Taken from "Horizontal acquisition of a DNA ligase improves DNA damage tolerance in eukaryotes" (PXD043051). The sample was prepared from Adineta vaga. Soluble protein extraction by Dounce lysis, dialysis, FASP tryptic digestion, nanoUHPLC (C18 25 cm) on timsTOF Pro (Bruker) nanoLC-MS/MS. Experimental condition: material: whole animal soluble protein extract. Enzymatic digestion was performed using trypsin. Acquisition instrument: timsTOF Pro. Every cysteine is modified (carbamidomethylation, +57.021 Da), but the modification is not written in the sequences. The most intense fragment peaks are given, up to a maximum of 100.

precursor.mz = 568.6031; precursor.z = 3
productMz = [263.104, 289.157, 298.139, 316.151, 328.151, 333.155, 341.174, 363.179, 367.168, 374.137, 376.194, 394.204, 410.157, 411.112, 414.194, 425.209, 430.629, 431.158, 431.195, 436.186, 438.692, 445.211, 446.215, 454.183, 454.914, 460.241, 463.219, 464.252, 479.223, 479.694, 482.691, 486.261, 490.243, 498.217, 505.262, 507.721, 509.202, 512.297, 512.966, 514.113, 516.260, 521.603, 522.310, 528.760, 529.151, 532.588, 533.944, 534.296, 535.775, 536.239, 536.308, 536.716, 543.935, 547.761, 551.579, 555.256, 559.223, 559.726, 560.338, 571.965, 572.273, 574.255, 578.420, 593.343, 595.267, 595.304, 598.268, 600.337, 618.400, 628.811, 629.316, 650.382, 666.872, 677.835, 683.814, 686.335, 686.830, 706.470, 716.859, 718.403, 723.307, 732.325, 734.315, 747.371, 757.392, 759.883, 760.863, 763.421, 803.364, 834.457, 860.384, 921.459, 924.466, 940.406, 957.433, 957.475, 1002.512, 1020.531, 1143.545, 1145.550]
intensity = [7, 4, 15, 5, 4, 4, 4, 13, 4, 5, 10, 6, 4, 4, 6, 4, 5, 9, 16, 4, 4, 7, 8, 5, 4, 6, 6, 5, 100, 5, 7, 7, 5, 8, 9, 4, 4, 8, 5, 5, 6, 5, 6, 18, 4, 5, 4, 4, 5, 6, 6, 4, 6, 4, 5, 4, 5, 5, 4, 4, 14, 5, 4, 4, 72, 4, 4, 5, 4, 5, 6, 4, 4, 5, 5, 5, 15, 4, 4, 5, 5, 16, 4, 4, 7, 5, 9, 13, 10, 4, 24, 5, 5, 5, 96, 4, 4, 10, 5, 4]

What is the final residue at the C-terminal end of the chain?
Arginine (R)

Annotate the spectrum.
498.217 -> y3; 595.267 -> y4; 298.139 -> y4++; 732.325 -> y5; 803.364 -> y6; 860.384 -> y7; 957.433 -> y8; 479.223 -> y8++; 528.760 -> y9++; 1143.545 -> y10; 572.273 -> y10++; 628.811 -> y11++; 686.335 -> y12++; 333.155 -> b3; 747.371 -> b7; 683.814 -> b13++; 940.406 -> y8-NH3; 431.158 -> b4-NH3; 263.104 -> internal-FD; 316.151 -> internal-DIS; 363.179 -> internal-PGAH; 463.219 -> internal-FDIS; 629.316 -> y11++ iso1

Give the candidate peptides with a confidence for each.
- GQFDISVPGAHPCYR (99%)

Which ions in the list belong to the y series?
y3, y4, y5, y6, y7, y8, y9, y10, y11 and y12.

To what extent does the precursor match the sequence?
Calculation gives m/z 568.6035, hence an error of -0.6 ppm.

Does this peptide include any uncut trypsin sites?
Missed cleavages: none.